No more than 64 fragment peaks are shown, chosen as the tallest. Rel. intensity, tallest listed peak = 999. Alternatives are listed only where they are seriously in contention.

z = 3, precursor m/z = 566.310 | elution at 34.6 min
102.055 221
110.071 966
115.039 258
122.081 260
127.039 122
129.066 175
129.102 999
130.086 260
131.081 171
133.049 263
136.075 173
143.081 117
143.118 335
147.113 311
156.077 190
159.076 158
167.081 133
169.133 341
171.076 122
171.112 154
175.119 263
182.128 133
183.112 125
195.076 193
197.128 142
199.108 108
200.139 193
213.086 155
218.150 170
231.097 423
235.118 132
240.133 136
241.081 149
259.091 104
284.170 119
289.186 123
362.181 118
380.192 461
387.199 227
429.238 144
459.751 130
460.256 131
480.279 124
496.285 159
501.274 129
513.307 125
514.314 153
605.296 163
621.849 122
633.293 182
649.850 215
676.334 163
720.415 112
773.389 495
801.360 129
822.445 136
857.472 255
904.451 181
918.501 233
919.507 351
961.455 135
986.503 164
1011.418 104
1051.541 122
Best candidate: EEPVKKEPETQLAAK, probability 99%
Mods: none; Chemical formula: C74H125N19O26; Monoisotopic mass: 1695.9043 Da; Cleavages seen: 7 of 14; Observed mass: 1695.908 Da
Marked peaks:
- 102.055: a1
- 129.102: y1-H2O
- 130.086: y1-NH3
- 147.113: y1
- 200.139: y2-H2O
- 218.150: y2
- 231.097: a2
- 241.081: b2-H2O
- 259.091: b2
- 289.186: y3
- 429.238: y8^2+
- 480.279: y13^3+
- 513.307: y5-NH3
- 621.849: y11^2+
- 822.445: b7-H2O
- 857.472: y8
- 986.503: y9

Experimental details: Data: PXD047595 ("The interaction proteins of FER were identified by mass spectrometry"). The biological material was derived from Arabidopsis thaliana. Sample conditions: genotype: FER-GFP transgenic; treatment: FER-GFP pull-down. Enzyme: trypsin. The measurements used Q Exactive Plus as the mass spectrometer and HCD for fragmentation.